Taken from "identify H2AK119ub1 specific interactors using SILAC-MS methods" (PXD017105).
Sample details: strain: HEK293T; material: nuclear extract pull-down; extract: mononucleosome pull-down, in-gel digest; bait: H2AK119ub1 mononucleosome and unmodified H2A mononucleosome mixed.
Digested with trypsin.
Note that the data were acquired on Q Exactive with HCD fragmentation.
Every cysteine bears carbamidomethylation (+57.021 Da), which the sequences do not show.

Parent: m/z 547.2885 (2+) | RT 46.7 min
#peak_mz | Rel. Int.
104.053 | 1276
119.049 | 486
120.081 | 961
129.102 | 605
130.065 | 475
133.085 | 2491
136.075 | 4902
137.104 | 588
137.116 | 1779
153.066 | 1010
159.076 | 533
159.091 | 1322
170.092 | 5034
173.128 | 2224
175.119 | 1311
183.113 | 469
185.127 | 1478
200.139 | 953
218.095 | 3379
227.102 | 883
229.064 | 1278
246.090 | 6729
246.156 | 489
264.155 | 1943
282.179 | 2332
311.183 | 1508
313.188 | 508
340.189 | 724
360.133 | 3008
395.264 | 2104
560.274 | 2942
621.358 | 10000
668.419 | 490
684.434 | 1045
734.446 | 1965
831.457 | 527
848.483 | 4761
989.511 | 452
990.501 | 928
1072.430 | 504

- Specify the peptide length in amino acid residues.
  The peptide is 9 residues long.

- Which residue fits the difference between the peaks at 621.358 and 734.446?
  The spacing comes out at 113.088. That corresponds to leucine or isoleucine (L/I), residue mass 113.084.

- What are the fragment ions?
  104.053 imm. M | 185.127 y1 | 218.095 a2 | 227.102 internal PE | 229.064 b2-NH3 | 246.090 b2 | 282.179 y2 | 311.183 y5²⁺ | 360.133 b3 | 395.264 y3 | 621.358 y5 | 734.446 y6 | 831.457 y7-NH3 | 848.483 y7

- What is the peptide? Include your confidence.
  NMNLPEIPR[+10.0083] - very high, 99%

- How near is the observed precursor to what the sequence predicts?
  m/z (calc) = 547.2885; error = -0.1 ppm.

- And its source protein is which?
  AP-3 complex subunit sigma-1 (AP3S1, Q92572), residues 167 to 175.